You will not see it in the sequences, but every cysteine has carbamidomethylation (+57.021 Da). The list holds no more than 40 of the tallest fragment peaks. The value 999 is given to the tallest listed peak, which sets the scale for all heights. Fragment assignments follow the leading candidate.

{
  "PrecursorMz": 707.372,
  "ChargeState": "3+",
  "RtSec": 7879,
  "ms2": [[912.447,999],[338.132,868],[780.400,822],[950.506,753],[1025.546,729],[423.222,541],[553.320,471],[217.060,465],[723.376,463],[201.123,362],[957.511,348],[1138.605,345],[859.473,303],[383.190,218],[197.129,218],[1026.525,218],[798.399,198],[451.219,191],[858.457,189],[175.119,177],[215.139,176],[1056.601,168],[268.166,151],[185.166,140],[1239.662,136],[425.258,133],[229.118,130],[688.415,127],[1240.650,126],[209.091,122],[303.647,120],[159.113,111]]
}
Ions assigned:
y_1 +R: 175.119
y_3 +HI: 425.258
y_5 +GA: 553.320
y_7 +NM: 798.399
y_8 +N: 912.447
y_9 +L: 1025.546
y_10 +L: 1138.605
y_11 +T: 1239.662
b_2-H2O: 209.091
b_3-H2O: 338.132
b_4-H2O: 451.219
TL-H2O internal: 197.129
ID-CO internal: 201.123
TL internal: 215.139
ID internal: 229.118
Peptide candidates:
* EPEIIDIATLLNNMGAHIR - strong
Modified residues: none
Chemical formula: C92H154N26O29S
Calculated mass: 2119.1096 Da
Protein: UDP-N-acetylglucosamine 1-carboxyvinyltransferase 2 (murA2, Q8DT24)
Location: 190-208
Species: Streptococcus mutans
Measured neutral mass: 2119.094 Da

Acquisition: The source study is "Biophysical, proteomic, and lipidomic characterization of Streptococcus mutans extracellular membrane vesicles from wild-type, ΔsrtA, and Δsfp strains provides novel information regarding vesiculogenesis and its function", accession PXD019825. The sample was prepared from Streptococcus mutans serotype C. Digestion: trypsin. Tandem mass spectra were obtained on Q Exactive HF.